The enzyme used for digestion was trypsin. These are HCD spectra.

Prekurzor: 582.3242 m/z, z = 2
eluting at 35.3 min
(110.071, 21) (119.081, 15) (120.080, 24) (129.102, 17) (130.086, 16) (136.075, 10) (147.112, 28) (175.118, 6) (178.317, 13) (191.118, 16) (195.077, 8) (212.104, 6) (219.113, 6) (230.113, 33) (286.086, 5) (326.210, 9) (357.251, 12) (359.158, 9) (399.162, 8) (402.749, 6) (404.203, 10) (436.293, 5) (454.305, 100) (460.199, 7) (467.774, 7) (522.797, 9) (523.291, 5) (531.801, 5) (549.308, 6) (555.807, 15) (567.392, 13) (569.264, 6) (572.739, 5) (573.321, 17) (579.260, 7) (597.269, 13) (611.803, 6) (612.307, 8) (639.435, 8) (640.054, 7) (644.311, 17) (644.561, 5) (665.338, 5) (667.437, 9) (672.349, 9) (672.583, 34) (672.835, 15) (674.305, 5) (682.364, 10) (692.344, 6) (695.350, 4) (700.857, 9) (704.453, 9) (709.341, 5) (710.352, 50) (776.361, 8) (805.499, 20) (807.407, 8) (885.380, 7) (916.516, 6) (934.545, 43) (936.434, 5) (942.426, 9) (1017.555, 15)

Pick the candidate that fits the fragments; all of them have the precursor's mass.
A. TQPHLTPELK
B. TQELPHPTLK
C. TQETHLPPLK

Chosen: C (TQETHLPPLK). Tally of matched b and y ions: 6 for A, 8 for B and 17 for C.

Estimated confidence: 99%
Peak assignments: 110.071 Imm-H, 129.102 y1-H2O, 130.086 y1-NH3, 147.112 y1, 212.104 b2-H2O, 230.113 b2, 357.251 y3, 359.158 b3, 404.203 b7++, 436.293 y4-H2O, 454.305 y4, 460.199 b4, 467.774 y8++, 522.797 y9-H2O++, 523.291 y9-NH3++, 531.801 y9++, 567.392 y5, 573.321 p-H2O++, 579.260 b5-H2O, 597.269 b5, 692.344 b6-H2O, 704.453 y6, 710.352 b6, 805.499 y7, 807.407 b7, 916.516 y8-H2O, 934.545 y8, 1017.555 b9